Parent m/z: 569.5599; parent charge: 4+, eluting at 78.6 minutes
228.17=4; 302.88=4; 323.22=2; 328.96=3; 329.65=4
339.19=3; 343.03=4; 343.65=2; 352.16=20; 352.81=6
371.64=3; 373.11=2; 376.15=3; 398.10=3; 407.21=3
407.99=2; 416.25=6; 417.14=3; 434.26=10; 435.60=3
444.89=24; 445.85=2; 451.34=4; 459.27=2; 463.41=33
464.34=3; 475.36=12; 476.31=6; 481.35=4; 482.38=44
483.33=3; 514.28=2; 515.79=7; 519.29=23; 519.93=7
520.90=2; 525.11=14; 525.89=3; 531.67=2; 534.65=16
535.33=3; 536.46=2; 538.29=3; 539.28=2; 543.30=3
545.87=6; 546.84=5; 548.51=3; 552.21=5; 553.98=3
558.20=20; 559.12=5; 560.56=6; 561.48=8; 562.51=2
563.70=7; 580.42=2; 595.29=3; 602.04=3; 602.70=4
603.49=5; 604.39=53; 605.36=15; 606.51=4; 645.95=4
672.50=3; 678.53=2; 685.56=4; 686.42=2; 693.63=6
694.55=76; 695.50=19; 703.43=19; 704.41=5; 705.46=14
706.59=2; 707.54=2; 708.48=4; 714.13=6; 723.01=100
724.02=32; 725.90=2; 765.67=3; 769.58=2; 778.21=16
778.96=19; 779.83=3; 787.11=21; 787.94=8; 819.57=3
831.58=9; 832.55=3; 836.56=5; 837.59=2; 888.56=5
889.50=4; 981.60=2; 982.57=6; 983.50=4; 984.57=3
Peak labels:
- y11++, 723.01
- y10++, 694.55
- b3, 604.39
- y11+++, 482.38
- y10+++, 463.41
- b6++, 444.89
- y12++, 787.11
- y3++ or b4++, 352.16
- y13+++, 558.20
- b4, 703.43
- b3 M+1, 605.36
- y12+++, 525.11
- b2, 475.36
- y1-NH3, 434.26
- b5, 831.58
- b4 M+1, 704.41
- b6, 888.56
- y1, 451.34
- b6 M+1, 889.50
- b5 M+1, 832.55
Possible sequences:
#1 (tmtpro)-AVEVQGPSLESGDH(cam)GK(tmtpro) (prob. 35%)
#2 (tmtpro)-AVEVQGPSLESGD(cam)HGK(tmtpro) (prob. 25%)
#3 (tmtpro)-AVEVQGPSLE(cam)SGDHGK(tmtpro) (prob. 5%)
Measured neutral mass: 2274.210 Da

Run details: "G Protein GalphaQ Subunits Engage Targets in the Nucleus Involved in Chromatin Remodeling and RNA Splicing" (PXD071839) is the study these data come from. Species sampled: Homo sapiens. Sample conditions: strain: HEK293A; material: cells; extract: streptavidin pulldown of biotinylated proteins; multiplexed conditions: Galphaq(Q209L)-TurboID, Galphaq(wild type)-TurboID, TurboID-CaaX control. The protease here was trypsin. Fragmentation: CID; instrument: Orbitrap Fusion. The fragment scans are low resolution (about ±0.5 m/z).